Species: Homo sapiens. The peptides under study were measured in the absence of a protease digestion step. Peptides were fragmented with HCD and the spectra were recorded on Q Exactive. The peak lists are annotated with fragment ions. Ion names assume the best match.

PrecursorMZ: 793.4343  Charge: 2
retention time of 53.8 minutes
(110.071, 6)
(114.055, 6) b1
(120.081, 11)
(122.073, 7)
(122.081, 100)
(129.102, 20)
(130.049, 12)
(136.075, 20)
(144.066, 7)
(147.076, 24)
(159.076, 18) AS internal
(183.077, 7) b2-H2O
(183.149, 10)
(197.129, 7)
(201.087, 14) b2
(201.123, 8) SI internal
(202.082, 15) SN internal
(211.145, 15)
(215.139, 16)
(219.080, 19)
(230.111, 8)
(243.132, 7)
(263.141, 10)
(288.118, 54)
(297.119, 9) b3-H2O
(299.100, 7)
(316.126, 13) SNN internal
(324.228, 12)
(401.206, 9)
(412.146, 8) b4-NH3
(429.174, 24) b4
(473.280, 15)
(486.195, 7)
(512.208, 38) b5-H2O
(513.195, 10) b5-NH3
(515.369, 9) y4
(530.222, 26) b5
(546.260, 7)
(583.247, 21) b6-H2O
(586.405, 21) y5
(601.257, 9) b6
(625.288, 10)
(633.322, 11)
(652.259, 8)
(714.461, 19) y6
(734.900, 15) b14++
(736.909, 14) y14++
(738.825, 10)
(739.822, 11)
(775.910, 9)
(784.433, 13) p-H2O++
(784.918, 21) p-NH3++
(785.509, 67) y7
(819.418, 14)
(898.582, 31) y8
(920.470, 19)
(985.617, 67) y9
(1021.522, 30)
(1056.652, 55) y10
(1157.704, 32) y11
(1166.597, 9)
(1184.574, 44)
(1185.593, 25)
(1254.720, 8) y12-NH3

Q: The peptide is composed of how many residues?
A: It contains 15 residues.

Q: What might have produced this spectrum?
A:
* (+42.01)-ASNNTASIAQARKLV (firm)

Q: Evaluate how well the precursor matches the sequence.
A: The error is -2.7 ppm relative to the theoretical m/z of 793.4365.

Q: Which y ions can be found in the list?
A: y4, y5, y6, y7, y8, y9, y10, y11 and y14.

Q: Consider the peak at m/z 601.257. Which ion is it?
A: The peak at m/z 601.257 comes from b6, that is, the first 6 residues (ASNNTA), charge 1+.